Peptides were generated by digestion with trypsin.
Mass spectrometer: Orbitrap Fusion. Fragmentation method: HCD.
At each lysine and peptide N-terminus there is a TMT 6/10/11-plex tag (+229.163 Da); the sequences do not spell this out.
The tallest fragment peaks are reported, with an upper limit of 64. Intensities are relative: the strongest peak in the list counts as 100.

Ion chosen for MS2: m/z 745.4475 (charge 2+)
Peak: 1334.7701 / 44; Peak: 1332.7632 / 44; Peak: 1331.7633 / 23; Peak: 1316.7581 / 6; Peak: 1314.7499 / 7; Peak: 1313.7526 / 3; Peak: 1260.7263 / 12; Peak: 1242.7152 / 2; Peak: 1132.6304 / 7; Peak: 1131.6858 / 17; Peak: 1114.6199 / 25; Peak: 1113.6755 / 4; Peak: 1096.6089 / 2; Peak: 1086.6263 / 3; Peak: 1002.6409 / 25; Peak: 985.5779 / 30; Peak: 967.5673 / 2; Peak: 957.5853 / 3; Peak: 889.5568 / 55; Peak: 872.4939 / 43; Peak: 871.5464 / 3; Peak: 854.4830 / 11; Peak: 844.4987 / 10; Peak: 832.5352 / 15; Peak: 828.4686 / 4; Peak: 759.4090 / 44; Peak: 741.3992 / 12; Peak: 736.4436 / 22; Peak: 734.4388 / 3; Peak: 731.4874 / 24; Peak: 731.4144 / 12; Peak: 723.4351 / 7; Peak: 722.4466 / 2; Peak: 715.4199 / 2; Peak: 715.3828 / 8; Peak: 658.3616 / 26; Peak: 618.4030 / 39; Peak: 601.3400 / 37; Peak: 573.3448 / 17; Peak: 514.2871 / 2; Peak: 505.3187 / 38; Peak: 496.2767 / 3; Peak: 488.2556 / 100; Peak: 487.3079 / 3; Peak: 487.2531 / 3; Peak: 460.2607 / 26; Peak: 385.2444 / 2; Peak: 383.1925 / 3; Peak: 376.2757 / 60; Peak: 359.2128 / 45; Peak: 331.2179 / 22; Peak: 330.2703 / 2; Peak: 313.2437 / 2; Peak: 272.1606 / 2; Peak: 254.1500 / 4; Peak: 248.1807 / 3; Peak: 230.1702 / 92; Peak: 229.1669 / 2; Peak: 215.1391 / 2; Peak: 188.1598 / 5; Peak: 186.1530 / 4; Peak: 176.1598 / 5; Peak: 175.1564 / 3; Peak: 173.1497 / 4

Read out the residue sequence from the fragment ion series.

The neutral mass of the precursor (m/z 745.4475, 2+) is 1488.880 Da.

Take water plus a proton (19.018) as the start and read the y series from the C-terminus:
y1 376.2757: +357.2579 = K(+229.16)
y2 505.3187: +129.0430 = E
y3 618.4030: +113.0843 = L/I
y4 731.4874: +113.0844 = L/I
y5 832.5352: +101.0478 = T
y6 889.5568: +57.0216 = G
y7 1002.6409: +113.0841 = L/I
y8 1131.6858: +129.0449 = E
From the final y ion to the whole peptide (MH+): 358.20 = E with the terminal +229.16

b series, N-terminal end first, starting from the mass of a proton (1.007):
b1 359.2128: +358.2055 = E with the terminal +229.16
b2 488.2556: +129.0428 = E
b3 601.3400: +113.0844 = L/I
b4 658.3616: +57.0216 = G
b5 759.4090: +101.0474 = T
b6 872.4939: +113.0849 = L/I
b7 985.5779: +113.0840 = L/I
b8 1114.6199: +129.0420 = E
Delta mass, final b ion to full peptide (MH+ minus water): 357.26 = K(+229.16)

Answer: the peptide is EEIGTLLEK, with calculated mass 1488.881 Da. The steps do not tell L from I, so the letters chosen there are not shown by the ladders.

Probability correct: 0.99
Ions assigned:
m/z 376.28: y1
m/z 505.32: y2
m/z 618.40: y3
m/z 731.49: y4
m/z 832.54: y5
m/z 889.56: y6
m/z 1002.64: y7
m/z 1131.69: y8
m/z 359.21: b1
m/z 488.26: b2
m/z 601.34: b3
m/z 658.36: b4
m/z 759.41: b5
m/z 872.49: b6
m/z 985.58: b7
m/z 1114.62: b8
m/z 487.31: y2-H2O
m/z 871.55: y6-H2O
m/z 1113.68: y8-H2O
m/z 741.40: b5-H2O
m/z 854.48: b6-H2O
m/z 967.57: b7-H2O
m/z 1096.61: b8-H2O
m/z 331.22: a1
m/z 460.26: a2
m/z 573.34: a3
m/z 731.41: a5
m/z 844.50: a6
m/z 957.59: a7
m/z 1086.63: a8
m/z 736.44: precursor-H2O++
m/z 215.14: internal TL
m/z 254.15: internal IGT-H2O
m/z 272.16: internal IGT
m/z 385.24: internal IGTL
m/z 230.17: tag ion